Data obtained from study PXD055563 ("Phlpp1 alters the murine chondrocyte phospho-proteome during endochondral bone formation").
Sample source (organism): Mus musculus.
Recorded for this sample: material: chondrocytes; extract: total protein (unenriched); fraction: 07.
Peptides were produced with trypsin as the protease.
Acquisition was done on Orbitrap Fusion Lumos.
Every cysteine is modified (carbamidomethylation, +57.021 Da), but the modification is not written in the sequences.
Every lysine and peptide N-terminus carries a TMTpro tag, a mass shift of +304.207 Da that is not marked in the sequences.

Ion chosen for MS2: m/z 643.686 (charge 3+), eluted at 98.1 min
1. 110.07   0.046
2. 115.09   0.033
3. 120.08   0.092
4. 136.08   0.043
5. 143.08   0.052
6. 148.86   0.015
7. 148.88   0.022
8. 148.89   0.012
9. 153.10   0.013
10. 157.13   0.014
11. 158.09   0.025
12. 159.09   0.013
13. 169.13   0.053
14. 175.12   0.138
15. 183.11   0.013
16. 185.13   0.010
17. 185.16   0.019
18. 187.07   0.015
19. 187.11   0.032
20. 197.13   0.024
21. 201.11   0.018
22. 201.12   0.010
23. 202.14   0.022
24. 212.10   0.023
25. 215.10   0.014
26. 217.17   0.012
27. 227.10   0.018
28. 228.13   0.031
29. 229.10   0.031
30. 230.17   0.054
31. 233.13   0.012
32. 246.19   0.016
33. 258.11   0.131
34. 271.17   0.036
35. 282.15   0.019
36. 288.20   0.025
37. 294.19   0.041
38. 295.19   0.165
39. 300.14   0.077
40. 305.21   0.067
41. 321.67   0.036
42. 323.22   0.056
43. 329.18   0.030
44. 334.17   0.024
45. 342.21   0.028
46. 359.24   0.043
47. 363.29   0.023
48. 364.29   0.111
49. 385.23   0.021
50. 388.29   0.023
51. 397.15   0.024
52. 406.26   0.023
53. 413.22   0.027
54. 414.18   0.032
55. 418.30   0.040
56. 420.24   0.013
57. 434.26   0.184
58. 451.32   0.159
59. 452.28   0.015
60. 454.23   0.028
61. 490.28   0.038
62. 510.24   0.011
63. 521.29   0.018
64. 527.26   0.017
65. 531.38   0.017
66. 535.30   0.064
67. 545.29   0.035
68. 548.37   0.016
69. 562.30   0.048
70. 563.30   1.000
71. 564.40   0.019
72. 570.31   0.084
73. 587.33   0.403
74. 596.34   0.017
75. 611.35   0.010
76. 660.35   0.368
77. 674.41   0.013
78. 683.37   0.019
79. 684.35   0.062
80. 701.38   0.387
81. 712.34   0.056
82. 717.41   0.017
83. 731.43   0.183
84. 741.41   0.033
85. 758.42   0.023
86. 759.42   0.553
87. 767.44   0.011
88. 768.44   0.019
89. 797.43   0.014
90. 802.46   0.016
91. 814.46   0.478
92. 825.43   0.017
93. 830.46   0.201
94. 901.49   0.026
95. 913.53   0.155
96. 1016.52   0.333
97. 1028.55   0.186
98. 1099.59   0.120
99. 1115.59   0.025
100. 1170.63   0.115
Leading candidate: EEPVAADVINPMALR [0.99]
Molecular formula: C78[13C]7H142N20[15N]2O26S; Intensity explained: 80%; Backbone bonds with an ion: 14 of 14; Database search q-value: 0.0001; Source protein: U4/U6.U5 tri-snRNP-associated protein 1 (Sart1, Q9Z315); Residues the ladder does not order: none
Fragment assignments: 115.09 is internal AA-CO, 143.08 is internal AA, 157.13 is internal AL-CO, 158.09 is y1-NH3, 169.13 is internal PV-CO, 175.12 is y1, 185.13 is internal AL, 187.07 is internal AD, 187.11 is internal DV-CO, 197.13 is internal PV, 201.11 is internal PM-CO, 212.10 is internal NP, 215.10 is internal DV, 227.10 is internal EP, 228.13 is internal IN, 229.10 is internal PM, 258.11 is internal AAD, 271.17 is y2-NH3, 288.20 is y2, 300.14 is internal PMA, 305.21 is intact tag, 342.21 is y3-NH3, 359.24 is y3, 406.26 is a1, 413.22 is internal PMAL, 414.18 is internal NPMA, 434.26 is b1, 454.23 is internal PVAAD, 490.28 is y4, 535.30 is a2, 545.29 is b2-H2O, 563.30 is b2, 570.31 is y5-NH3, 587.33 is y5, 660.35 is b3, 684.35 is y6-NH3, 701.38 is y6, 731.43 is a4, 741.41 is b4-H2O, 759.42 is b4, 797.43 is y7-NH3, 802.46 is a5, 814.46 is y7, 830.46 is b5, 901.49 is b6, 913.53 is y8, 1016.52 is b7, 1028.55 is y9, 1099.59 is y10, 1115.59 is b8, 1170.63 is y11